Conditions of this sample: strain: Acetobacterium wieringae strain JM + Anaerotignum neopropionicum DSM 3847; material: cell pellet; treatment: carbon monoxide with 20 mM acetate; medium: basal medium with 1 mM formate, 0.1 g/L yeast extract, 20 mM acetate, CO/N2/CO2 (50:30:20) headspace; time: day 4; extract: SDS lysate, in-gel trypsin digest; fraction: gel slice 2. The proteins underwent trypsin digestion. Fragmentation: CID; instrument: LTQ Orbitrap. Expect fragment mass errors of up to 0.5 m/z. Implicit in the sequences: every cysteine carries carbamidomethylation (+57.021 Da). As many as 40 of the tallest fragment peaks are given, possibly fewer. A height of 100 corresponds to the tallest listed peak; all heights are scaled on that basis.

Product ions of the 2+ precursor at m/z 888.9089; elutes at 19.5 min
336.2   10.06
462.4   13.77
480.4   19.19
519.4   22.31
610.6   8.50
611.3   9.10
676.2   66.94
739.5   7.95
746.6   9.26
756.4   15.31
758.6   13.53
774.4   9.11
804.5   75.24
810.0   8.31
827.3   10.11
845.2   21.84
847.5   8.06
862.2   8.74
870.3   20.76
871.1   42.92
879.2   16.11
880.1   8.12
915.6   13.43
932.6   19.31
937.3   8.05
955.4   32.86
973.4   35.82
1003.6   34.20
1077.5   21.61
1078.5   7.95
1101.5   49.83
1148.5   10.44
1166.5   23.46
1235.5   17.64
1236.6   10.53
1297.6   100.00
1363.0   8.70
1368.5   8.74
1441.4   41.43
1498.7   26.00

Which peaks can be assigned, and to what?
y3	336.2
y5	480.4
b6	611.3
y7	676.2
b7-H2O	756.4
b7	774.4
y8	804.5
y15^2+	810.0
b8-H2O	827.3
b8	845.2
y9-NH3	915.6
y9	932.6
b9-H2O	955.4
b9	973.4
y10	1003.6
b10	1101.5
y11-H2O	1148.5
y11	1166.5
b12	1297.6
y13	1368.5
b14	1441.4
b15	1498.7

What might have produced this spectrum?
ASYSSDYAQKPVGSGPY (99%)

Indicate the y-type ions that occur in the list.
y3, y5, y7, y8, y9, y10, y11, y13 and y15.

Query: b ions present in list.
b6, b7, b8, b9, b10, b12, b14 and b15.

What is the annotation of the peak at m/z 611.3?
At m/z 611.3 the ion is b6, which denotes the first 6 residues (ASYSSD), charge 1+.